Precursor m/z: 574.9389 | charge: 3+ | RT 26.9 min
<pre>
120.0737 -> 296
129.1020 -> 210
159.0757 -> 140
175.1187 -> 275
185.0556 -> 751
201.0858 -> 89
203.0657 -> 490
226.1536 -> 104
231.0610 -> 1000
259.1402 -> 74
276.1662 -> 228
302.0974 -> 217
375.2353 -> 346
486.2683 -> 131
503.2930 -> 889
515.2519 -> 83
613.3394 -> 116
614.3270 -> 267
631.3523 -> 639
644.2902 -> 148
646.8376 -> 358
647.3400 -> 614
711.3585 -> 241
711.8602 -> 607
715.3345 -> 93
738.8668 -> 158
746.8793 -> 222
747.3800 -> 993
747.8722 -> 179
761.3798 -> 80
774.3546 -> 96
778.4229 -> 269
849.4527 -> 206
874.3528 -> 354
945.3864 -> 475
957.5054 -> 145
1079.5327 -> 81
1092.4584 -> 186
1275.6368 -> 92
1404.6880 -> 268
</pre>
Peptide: DDAEGRTEAFQQVTR
Probability: 0.99
Calculated mass: 1721.7969 Da | Precursor error: -1.2 ppm | Intensity explained: 61% | Source protein: Glycogen debranching enzyme (SMACR_01428, A0A8S8ZXT7) | Species: Sordaria macrospora | Precursor neutral mass: 1721.795 Da | Order not fixed by the main ion series: G5-E8
Explained peaks: {"y1+": 175.12, "int AE": 201.09, "a2+": 203.07, "b2+": 231.06, "y2-NH3+": 259.14, "y2+": 276.17, "b3+": 302.10, "y3+": 375.24, "y4-NH3+": 486.27, "y4+": 503.29, "y5-H2O+": 613.34, "y5-NH3+": 614.33, "y5+": 631.35, "y11++": 646.84, "y12++": 711.36, "y13++": 746.88, "y6+": 778.42, "y7+": 849.45, "b8+": 874.35, "b9+": 945.39, "b10+": 1092.46, "y11-NH3+": 1275.64, "y12-NH3+": 1404.69}

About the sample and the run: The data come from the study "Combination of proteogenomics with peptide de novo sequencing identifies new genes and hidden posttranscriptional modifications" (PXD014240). The sample is from Sordaria macrospora. Sample conditions: strain: R19027 (wild type); genotype: wild type; genome: PRJNA391581; material: mycelium; time: 7 days; medium: BMM liquid medium; method: trypsin digestion, pH 8. Peptides were generated by digestion with trypsin.